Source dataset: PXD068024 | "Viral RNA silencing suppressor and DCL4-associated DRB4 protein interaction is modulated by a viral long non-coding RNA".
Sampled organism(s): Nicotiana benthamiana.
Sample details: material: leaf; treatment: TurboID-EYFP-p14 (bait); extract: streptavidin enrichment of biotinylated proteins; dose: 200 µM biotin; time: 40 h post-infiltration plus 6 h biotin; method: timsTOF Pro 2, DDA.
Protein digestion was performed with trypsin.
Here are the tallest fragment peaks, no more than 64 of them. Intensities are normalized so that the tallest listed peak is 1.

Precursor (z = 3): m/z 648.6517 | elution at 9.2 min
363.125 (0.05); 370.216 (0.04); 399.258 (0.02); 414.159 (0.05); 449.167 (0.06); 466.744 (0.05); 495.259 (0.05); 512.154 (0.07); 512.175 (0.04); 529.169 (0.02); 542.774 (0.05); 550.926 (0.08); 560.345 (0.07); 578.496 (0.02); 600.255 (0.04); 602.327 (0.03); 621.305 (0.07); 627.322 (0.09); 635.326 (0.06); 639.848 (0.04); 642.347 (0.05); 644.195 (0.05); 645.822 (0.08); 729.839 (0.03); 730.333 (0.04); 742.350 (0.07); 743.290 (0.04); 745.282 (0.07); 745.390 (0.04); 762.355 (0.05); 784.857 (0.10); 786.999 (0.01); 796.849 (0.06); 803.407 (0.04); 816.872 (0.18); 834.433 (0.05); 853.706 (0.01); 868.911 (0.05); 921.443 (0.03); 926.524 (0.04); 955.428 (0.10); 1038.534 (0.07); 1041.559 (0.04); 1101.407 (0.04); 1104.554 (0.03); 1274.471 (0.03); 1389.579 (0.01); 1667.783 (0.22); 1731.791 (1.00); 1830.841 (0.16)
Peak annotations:
560.345	y5
466.744	y9 2+
495.259	y10 2+ +G
1104.554	y11 +D
621.305	y12 2+ +H
729.839	y14 2+ +C[+57.0215]G
816.872	y16 2+ +SS
1731.791	y17 +V
1830.841	y18 +V
399.258	b4
955.428	b9
1667.783	y17-CH4SO
627.322	precursor-CH4SO 3+
Candidates:
* IVVSSC[+57.0215]GHDGPM[+15.9949]GATGVKR (confidence 0.99)
Modified residues: carbamidomethylation on C6 and oxidation on M12; Formula: C79H134N26O27S2; Calculated monoisotopic mass: 1942.9353 Da; Bond coverage: 10 of 18; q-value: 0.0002; Observed mass: 1942.933 Da